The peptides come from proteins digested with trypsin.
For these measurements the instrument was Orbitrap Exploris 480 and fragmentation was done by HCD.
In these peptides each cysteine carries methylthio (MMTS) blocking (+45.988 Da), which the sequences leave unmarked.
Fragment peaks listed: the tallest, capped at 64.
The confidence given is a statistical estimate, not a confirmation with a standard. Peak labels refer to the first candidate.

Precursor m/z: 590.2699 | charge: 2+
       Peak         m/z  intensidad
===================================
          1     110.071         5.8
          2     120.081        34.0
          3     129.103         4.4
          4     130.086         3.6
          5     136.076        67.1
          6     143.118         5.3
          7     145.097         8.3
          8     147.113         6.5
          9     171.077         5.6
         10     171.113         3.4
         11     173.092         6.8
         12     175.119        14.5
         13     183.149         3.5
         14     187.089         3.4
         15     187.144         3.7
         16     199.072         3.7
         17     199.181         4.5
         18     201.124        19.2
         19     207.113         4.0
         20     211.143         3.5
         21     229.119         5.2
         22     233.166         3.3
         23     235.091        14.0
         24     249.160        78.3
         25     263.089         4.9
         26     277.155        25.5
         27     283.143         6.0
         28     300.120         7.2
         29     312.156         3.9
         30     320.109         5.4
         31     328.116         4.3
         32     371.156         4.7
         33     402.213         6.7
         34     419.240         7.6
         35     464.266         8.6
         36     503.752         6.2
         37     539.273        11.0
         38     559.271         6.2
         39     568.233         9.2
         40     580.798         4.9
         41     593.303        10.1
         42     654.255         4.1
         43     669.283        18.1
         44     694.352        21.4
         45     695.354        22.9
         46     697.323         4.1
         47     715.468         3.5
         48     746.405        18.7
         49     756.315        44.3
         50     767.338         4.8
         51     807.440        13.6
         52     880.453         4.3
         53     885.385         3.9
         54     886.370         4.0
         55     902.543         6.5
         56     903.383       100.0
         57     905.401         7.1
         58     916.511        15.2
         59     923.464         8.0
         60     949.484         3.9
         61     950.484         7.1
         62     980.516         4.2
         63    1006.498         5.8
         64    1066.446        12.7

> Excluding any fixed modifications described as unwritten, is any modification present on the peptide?
No modifications to list.

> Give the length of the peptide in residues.
Residues: 9.

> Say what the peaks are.
120.081 Imm-F
136.076 Imm-Y
175.119 y1
249.160 a2
277.155 b2
402.213 y3-NH3
419.240 y3
568.233 y4
669.283 y5
756.315 y6
903.383 y7
1066.446 y8

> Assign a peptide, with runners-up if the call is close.
LYFSTCPFR
Reliability: 0.99